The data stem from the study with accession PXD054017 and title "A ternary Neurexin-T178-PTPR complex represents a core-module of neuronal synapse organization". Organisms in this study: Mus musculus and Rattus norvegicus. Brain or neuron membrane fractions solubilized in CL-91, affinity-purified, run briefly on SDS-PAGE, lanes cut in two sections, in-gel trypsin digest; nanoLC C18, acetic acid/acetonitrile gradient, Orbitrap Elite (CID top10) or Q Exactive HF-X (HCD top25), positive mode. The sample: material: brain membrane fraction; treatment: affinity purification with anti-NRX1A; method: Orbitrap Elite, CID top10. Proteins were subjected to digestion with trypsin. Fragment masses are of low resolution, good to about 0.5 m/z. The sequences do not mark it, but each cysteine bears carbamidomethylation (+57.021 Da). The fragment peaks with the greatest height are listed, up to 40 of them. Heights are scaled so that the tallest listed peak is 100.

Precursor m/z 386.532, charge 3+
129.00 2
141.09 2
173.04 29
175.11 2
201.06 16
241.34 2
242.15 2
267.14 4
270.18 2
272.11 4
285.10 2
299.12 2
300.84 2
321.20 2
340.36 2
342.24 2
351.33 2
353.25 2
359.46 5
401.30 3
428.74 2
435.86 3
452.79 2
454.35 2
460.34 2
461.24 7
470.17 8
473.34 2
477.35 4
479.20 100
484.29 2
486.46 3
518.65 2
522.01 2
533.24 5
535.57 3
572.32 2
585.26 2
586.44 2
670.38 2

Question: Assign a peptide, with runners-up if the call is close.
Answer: SLSTVHPDSSK [very strong, 99%]

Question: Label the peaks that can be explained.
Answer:
mz,ion
173.04,a2
201.06,b2
267.14,y5 2+
321.20,y3
435.86,y8 2+
470.17,y9-H2O 2+ or b5-H2O
479.20,y9 2+
533.24,y5
670.38,y6

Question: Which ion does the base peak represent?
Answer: For m/z 479.20, the assignment is y9 2+: the last 9 residues (STVHPDSSK), charge 2+.